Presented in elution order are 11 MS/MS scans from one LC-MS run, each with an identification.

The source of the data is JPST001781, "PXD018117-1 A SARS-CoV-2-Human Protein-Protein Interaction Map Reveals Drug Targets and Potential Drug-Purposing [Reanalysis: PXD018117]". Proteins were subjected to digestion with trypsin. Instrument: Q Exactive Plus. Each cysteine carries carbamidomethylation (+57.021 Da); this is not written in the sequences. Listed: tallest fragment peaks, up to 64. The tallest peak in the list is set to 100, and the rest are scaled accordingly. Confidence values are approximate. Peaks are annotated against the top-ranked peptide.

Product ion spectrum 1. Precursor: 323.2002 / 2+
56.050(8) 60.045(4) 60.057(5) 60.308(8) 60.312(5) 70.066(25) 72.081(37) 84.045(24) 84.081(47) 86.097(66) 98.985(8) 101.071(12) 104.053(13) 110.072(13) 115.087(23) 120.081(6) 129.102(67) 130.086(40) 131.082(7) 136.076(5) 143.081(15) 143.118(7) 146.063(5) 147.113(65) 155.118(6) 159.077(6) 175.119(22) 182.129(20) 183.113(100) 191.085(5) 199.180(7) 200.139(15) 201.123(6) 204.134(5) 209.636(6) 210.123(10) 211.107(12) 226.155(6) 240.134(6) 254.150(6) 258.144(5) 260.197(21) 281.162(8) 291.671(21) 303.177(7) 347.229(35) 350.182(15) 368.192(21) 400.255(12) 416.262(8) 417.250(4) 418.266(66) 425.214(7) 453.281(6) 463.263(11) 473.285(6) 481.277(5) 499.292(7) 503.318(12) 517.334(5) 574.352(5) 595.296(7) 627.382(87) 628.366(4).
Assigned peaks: 147.113 y_1, 260.197 y_2, 347.229 y_3, 418.266 y_4, 209.636 y_4^2, 517.334 y_5, 574.352 y_6, 499.292 b_6, 129.102 y_1-H2O, 130.086 y_1-NH3, 400.255 y_4-H2O, 201.123 y_4-NH3^2, 210.123 b_3-H2O, 281.162 b_4-H2O, 368.192 b_5-H2O, 481.277 b_6-H2O, 101.071 a_2, 200.139 a_3, 240.134 VAS-H2O internal, 258.144 VAS internal, 60.045 immonium S, 72.081 immonium V, 84.081 immonium K-NH3, 86.097 immonium L/I
Best hit: AGVASLK
Reliability: near certain, 99%
Share of listed intensity explained: 50% | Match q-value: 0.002

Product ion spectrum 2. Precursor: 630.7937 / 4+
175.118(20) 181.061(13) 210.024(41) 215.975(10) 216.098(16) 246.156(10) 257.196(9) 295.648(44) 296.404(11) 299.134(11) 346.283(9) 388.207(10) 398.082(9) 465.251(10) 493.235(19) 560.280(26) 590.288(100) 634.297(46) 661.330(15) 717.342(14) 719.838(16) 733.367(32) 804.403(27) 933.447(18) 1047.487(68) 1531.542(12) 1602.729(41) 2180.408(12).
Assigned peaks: 175.118 y_1, 493.235 y_5, 590.288 y_6, 295.648 y_6^2, 661.330 y_7, 388.207 b_3, 1602.729 b_15, 634.297 b_12-H2O^2
Best hit: LHHPGVLCQADGSTEEQAPGSSSR
Reliability: very likely, 90%
Share of listed intensity explained: 44% | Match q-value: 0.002

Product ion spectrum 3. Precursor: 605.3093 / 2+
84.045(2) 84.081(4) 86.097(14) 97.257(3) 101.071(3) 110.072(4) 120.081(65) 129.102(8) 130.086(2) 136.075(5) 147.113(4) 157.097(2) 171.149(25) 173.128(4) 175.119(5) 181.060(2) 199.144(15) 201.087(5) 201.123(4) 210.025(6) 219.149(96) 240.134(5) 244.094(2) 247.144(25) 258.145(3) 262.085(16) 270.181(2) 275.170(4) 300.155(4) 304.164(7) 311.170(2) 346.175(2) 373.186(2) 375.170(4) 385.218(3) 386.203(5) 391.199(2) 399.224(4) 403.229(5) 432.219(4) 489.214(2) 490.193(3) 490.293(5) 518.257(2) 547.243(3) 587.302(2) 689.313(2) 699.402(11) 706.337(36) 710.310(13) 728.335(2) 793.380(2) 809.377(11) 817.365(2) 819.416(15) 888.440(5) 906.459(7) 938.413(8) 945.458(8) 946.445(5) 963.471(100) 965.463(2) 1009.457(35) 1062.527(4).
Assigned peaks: 147.113 y_1, 275.170 y_2, 403.229 y_3, 518.257 y_4, 706.337 y_6, 819.416 y_7, 906.459 y_8, 963.471 y_9, 1062.527 y_10, 247.144 b_2, 304.164 b_3, 391.199 b_4, 129.102 y_1-H2O, 130.086 y_1-NH3, 258.145 y_2-NH3, 385.218 y_3-H2O, 386.203 y_3-NH3, 689.313 y_6-NH3, 888.440 y_8-H2O, 945.458 y_9-H2O, 946.445 y_9-NH3, 373.186 b_4-H2O, 219.149 a_2, 157.097 VG internal, 173.128 SL-CO internal, 201.123 SL internal, 244.094 DQ internal, 84.045 immonium Q-NH3, 84.081 immonium K-NH3, 86.097 immonium L/I, 101.071 immonium Q, 120.081 immonium F
Best hit: FVGSLTSDQQK
Reliability: near certain, 99%
Share of listed intensity explained: 67% | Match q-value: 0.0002

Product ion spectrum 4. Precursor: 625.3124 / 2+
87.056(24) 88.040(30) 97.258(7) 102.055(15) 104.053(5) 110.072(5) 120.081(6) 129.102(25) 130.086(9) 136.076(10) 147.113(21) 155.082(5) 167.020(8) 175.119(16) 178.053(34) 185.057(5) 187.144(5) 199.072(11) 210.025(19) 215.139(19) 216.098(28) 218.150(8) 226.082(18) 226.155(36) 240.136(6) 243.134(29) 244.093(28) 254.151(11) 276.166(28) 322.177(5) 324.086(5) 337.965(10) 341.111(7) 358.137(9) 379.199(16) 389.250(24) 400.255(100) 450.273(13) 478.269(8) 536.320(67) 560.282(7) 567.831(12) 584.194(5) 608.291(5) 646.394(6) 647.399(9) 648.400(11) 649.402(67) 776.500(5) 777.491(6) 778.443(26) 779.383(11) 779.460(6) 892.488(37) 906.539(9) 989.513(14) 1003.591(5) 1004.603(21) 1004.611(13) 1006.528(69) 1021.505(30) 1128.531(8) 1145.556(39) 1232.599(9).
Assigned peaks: 175.119 y_1, 276.166 y_2, 389.250 y_3, 536.320 y_4, 649.402 y_5, 778.443 y_6, 892.488 y_7, 1006.528 y_8, 244.093 b_2, 358.137 b_3, 989.513 y_8-NH3, 226.082 b_2-H2O, 341.111 b_3-NH3, 584.194 b_5-NH3, 87.056 a_1, 216.098 a_2, 187.144 IT-CO internal, 215.139 IT internal, 243.134 EI internal, 102.055 immonium E, 120.081 immonium F
Best hit: NENNEIFITR
Reliability: near certain, 99%
Share of listed intensity explained: 46% | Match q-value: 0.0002

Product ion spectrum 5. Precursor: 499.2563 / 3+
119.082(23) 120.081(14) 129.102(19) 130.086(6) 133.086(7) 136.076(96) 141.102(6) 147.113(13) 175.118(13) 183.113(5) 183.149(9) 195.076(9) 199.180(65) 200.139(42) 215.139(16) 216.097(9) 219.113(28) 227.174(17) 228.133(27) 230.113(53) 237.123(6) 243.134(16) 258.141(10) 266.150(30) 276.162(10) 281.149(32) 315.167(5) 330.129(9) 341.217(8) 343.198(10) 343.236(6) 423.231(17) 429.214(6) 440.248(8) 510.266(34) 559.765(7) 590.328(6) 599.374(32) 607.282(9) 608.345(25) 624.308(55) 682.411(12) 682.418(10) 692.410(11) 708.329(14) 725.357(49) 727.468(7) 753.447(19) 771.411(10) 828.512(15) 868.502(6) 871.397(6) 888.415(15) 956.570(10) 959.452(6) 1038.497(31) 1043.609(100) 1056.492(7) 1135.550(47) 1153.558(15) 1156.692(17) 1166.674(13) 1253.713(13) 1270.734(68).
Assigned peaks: 175.118 y_1, 276.162 y_2, 423.231 y_3, 510.266 y_4, 624.308 y_5, 725.357 y_6, 888.415 y_7, 959.452 y_8, 1056.492 y_9, 1153.558 y_10, 230.113 b_2, 343.198 b_3, 440.248 b_4, 608.345 b_6, 771.411 b_7, 607.282 y_5-NH3, 708.329 y_6-NH3, 871.397 y_7-NH3, 1038.497 y_9-H2O, 1135.550 y_10-H2O, 590.328 b_6-H2O, 216.097 TN internal, 266.150 PPA internal, 429.214 PPAY internal, 120.081 immonium F, 136.076 immonium Y
Best hit: TQLPPAYTNSFTR
Reliability: near certain, 99%
Share of listed intensity explained: 45% | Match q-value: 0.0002

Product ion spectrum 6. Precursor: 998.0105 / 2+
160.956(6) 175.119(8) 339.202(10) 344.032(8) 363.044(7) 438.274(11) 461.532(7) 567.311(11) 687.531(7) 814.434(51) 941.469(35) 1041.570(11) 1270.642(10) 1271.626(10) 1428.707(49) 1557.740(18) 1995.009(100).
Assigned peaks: 175.119 y_1, 814.434 y_7, 1041.570 y_9, 1270.642 y_12, 1428.707 y_14, 1557.740 y_15, 941.469 y_18^2, 339.202 b_3, 438.274 b_4, 567.311 b_5, 1995.009 parent
Best hit: LPQVEGTGGDVQPSQDLVR
Reliability: very likely, 90%
Share of listed intensity explained: 87% | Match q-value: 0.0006

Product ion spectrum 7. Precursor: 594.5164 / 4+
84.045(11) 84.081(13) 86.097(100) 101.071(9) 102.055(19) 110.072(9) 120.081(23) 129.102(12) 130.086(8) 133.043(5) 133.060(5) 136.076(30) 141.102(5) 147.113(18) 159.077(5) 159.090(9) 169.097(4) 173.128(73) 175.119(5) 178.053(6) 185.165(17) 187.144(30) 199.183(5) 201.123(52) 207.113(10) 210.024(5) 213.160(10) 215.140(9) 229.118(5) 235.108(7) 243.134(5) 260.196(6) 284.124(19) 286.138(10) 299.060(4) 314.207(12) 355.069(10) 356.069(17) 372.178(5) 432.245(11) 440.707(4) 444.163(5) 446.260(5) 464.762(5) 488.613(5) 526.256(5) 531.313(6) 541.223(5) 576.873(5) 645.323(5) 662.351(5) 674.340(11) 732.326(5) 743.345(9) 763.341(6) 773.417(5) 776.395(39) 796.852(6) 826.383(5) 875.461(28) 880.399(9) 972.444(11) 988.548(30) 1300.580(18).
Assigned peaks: 147.113 y_1, 260.196 y_2, 446.260 y_4, 743.345 y_6, 372.178 y_6^2, 880.399 y_7, 440.707 y_7^2, 1300.580 y_10, 732.326 y_11^2, 796.852 y_12^2, 541.223 b_6, 129.102 y_1-H2O, 130.086 y_1-NH3, 102.055 a_1, 159.077 a_2, 284.124 PAD internal, 84.045 immonium E-H2O, 84.081 immonium K-NH3, 86.097 immonium L/I, 110.072 immonium H, 120.081 immonium F, 133.043 immonium C(cam), 136.076 immonium Y
Best hit: EGAPADLEEYCFIHCHGELK
Reliability: very likely, 90%
Share of listed intensity explained: 40% | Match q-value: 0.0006

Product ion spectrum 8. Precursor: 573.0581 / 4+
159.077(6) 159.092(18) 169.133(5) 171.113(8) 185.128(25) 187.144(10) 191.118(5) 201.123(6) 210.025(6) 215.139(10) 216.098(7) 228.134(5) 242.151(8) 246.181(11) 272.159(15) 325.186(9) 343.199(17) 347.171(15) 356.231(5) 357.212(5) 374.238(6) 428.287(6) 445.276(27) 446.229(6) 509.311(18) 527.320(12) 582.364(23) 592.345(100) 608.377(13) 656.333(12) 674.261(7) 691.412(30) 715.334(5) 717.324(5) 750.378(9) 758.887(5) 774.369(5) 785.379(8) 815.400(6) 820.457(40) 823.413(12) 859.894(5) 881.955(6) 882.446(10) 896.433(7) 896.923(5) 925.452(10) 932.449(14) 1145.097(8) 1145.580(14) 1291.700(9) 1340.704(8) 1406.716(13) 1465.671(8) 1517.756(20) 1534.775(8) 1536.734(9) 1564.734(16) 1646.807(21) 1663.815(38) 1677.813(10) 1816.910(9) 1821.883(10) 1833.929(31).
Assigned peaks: 246.181 y_2, 374.238 y_3, 445.276 y_4, 592.345 y_5, 691.412 y_6, 820.457 y_7, 1291.700 y_11, 1406.716 y_12, 1534.775 y_13, 1663.815 y_14, 881.955 y_15^2, 1833.929 y_16, 185.128 b_2, 343.199 b_4, 527.320 b_6, 356.231 y_3-H2O, 357.212 y_3-NH3, 1145.580 y_10-H2O, 1517.756 y_13-NH3, 758.887 y_13-H2O^2, 1646.807 y_14-NH3, 823.413 y_14-H2O^2, 1816.910 y_16-NH3, 325.186 b_4-H2O, 509.311 b_6-H2O, 608.377 b_7-H2O, 159.077 TG internal, 171.113 GI internal, 187.144 LT-CO internal, 215.139 LT internal, 216.098 NT internal, 228.134 QV internal, 242.151 GIA internal, 272.159 LTG internal, 347.171 FAQ internal
Best hit: ALTGIAVEQDKNTQEVFAQVK
Reliability: near certain, 99%
Share of listed intensity explained: 70% | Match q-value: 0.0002

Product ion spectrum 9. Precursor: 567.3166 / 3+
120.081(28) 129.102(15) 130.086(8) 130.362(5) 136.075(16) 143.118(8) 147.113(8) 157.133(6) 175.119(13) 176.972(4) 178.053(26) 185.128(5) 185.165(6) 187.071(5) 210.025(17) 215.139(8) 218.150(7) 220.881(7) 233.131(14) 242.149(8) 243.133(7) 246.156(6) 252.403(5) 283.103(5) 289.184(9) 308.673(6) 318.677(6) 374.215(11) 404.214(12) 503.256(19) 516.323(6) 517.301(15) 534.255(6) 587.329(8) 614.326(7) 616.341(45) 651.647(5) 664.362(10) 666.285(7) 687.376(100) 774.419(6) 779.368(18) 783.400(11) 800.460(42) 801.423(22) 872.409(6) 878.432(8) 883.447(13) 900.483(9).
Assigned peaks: 175.119 y_1, 246.156 y_2, 374.215 y_3, 503.256 y_4, 616.341 y_5, 308.673 y_5^2, 800.460 y_7, 242.149 b_2, 687.376 b_7, 801.423 b_8, 900.483 b_9, 614.326 y_12-NH3^2, 664.362 y_13-H2O^2, 783.400 b_8-H2O, 883.447 b_9-NH3, 157.133 LA-CO internal, 185.128 LA internal, 215.139 LT internal, 243.133 LE internal
Best hit: QLLTGSSNVLALEQAR
Reliability: near certain, 99%
Share of listed intensity explained: 54% | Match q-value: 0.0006

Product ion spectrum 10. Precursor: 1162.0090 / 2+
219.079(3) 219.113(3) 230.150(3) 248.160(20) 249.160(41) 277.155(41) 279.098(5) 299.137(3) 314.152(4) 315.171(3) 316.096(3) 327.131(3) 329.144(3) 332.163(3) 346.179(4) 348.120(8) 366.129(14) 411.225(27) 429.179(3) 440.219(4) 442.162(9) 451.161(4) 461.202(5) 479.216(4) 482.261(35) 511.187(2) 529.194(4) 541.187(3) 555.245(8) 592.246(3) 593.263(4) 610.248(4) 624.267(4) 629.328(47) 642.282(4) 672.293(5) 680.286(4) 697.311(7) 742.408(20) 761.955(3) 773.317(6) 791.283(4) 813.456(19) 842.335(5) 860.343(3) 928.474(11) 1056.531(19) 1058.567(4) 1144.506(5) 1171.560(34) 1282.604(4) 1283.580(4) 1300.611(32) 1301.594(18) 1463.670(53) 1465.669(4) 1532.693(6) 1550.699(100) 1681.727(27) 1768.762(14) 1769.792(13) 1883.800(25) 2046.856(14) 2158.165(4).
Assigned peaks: 248.160 y_2, 411.225 y_3, 482.261 y_4, 629.328 y_5, 742.408 y_6, 813.456 y_7, 928.474 y_8, 1056.531 y_9, 1171.560 y_10, 1300.611 y_11, 1463.670 y_12, 1550.699 y_13, 1681.727 y_14, 1768.762 y_15, 1883.800 y_16, 2046.856 y_17, 277.155 b_2, 440.219 b_3, 555.245 b_4, 642.282 b_5, 773.317 b_6, 860.343 b_7, 230.150 y_2-H2O, 1282.604 y_11-H2O, 1283.580 y_11-NH3, 1532.693 y_13-H2O, 624.267 b_5-H2O, 842.335 b_7-H2O, 249.160 a_2, 219.079 SM internal, 219.113 FA internal, 279.098 YD internal, 299.137 YY-CO internal, 327.131 YY internal, 348.120 YDS-H2O internal, 366.129 YDS internal, 442.162 YYD internal, 511.187 MSYE internal, 529.194 YYDS internal
Best hit: LYYDSMSYEDQDALFAYTK
Reliability: near certain, 99%
Share of listed intensity explained: 85% | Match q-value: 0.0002

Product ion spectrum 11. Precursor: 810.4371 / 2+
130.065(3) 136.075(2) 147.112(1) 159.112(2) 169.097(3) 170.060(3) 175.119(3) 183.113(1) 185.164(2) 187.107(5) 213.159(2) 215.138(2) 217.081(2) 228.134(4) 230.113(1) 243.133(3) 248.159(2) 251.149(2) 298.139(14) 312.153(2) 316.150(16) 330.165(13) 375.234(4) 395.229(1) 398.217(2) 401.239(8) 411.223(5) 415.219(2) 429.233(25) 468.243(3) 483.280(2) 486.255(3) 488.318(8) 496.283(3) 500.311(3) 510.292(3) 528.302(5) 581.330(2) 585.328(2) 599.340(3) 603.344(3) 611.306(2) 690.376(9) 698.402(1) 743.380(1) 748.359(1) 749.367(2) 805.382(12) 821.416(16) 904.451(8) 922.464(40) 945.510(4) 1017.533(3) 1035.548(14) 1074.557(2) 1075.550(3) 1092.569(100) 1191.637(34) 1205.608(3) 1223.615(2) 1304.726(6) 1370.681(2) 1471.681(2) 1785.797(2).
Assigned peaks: 175.119 y_1, 375.234 y_3, 488.318 y_4, 603.344 y_5, 690.376 y_6, 821.416 y_7, 922.464 y_8, 1035.548 y_9, 1092.569 y_10, 1191.637 y_11, 1304.726 y_12, 187.107 b_2, 316.150 b_3, 429.233 b_4, 528.302 b_5, 585.328 b_6, 698.402 b_7, 1017.533 b_10, 904.451 y_8-H2O, 1074.557 y_10-H2O, 1075.550 y_10-NH3, 169.097 b_2-H2O, 298.139 b_3-H2O, 411.223 b_4-H2O, 510.292 b_5-H2O, 159.112 a_2, 401.239 a_4, 185.164 LV-CO internal, 213.159 LV internal, 215.138 LT internal, 217.081 SE internal, 243.133 EL internal, 312.153 SEL-H2O internal, 330.165 SEL internal
Best hit: VSELVGLTMSDISLR
Reliability: near certain, 99%
Share of listed intensity explained: 82% | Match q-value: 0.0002